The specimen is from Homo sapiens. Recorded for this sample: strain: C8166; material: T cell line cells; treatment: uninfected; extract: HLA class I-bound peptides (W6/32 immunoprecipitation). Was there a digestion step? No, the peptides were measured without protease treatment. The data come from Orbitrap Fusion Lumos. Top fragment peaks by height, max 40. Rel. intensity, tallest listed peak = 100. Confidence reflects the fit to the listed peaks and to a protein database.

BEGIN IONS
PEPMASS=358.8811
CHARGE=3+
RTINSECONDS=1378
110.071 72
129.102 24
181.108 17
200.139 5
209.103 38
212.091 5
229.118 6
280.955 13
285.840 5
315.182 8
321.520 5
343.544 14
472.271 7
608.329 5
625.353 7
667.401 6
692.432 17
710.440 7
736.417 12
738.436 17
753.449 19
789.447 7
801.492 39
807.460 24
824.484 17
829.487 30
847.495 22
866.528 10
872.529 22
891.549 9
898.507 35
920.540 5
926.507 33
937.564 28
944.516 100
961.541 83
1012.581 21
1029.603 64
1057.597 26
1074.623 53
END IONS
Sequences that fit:
* HAKAKRHNL: 0.98
Molecular formula: C46H79N19O11
Monoisotopic mass: 1073.6206 Da
Mass error: +0.8 ppm
Share of listed intensity explained: 40%
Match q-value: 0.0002
Order not fixed by the main ion series: K5-R6
Assigned peaks: 110.071 -> imm H; 181.108 -> a2; 209.103 -> b2; 229.118 -> y2-NH3; 472.271 -> b8++; 667.401 -> y5; 692.432 -> b6; 738.436 -> y6; 801.492 -> a7; 829.487 -> b7; 866.528 -> y7; 920.540 -> y8-NH3; 926.507 -> b8-NH3; 937.564 -> y8; 1074.623 -> parent